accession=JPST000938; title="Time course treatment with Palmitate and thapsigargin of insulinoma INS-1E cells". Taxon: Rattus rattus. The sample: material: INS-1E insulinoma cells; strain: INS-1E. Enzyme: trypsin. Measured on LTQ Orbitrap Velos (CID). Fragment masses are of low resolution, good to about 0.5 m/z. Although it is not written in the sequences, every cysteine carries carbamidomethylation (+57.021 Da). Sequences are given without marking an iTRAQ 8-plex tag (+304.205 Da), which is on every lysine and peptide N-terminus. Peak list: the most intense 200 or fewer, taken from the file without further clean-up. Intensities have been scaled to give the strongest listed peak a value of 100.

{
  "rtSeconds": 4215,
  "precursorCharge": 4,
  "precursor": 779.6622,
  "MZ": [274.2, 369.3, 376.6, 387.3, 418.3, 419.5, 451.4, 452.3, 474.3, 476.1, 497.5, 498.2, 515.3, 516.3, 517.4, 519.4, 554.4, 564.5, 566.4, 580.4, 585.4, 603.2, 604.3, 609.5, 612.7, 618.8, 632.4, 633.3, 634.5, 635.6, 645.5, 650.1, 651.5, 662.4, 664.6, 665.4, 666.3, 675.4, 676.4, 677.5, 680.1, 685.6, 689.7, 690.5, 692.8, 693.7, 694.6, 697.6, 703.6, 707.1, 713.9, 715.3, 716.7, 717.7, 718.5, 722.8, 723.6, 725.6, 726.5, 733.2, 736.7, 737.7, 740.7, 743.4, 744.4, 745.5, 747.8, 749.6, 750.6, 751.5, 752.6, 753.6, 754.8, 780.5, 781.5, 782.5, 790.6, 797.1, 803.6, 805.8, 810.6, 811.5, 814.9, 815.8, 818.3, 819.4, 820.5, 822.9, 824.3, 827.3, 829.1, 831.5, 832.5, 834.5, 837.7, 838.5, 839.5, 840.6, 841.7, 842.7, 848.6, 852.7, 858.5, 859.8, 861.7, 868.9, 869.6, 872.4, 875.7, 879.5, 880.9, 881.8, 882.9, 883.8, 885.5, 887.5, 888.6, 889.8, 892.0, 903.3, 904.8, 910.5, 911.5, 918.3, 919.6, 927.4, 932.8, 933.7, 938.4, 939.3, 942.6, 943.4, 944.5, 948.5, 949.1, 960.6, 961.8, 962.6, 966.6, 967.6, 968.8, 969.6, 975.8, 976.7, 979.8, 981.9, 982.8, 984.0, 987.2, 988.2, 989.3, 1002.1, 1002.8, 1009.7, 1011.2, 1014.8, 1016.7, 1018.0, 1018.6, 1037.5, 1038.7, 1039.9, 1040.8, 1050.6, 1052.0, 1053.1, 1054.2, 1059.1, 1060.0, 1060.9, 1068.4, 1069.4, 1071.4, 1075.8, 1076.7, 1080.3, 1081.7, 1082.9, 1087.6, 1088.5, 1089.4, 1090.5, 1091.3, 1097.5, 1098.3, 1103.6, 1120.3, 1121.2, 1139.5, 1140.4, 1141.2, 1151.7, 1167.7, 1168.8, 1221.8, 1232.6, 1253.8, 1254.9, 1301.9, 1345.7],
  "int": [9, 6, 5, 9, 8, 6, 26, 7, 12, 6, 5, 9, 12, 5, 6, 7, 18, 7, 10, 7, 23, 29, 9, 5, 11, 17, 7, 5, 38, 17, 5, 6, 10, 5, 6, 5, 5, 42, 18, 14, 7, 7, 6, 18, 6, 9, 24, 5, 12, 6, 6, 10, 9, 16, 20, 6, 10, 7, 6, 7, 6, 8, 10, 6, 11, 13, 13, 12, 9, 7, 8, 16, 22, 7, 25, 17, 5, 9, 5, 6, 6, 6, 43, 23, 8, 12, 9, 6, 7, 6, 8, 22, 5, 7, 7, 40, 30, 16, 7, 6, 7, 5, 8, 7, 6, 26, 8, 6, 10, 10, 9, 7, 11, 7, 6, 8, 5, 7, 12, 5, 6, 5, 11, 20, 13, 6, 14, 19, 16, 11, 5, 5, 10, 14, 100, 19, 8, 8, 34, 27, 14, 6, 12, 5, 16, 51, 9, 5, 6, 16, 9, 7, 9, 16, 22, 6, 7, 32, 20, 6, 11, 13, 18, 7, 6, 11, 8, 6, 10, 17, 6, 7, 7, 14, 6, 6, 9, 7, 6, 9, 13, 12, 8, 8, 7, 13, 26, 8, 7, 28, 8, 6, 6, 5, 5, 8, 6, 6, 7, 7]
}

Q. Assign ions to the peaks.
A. y(2) 274.2 | y(3) 387.3 | b(1) 418.3 | b(2) 519.4 | b(3) 634.5 | b(3) isotope 635.6 | y(5) 675.4 | y(5) isotope 676.4 | y(6) 838.5 | b(11)^2+ 918.3 | y(7) 966.6 | b(12)^2+ 975.8 | y(8) 1037.5 | b(14)^2+ 1075.8

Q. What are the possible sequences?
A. LTDFPPIKDQADEAQYCQLVR
Certainty: 99%
Alternatives: -

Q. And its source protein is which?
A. Branched-chain alpha-ketoacid dehydrogenase kinase (Bckdk, Q00972, Rattus norvegicus), residues 136 to 156.

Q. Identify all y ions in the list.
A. y2, y3, y5, y6, y7 and y8.

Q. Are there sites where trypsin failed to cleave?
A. Cleavage did not occur after K8; the total is 1.

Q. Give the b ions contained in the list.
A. b1, b2, b3, b11, b12 and b14.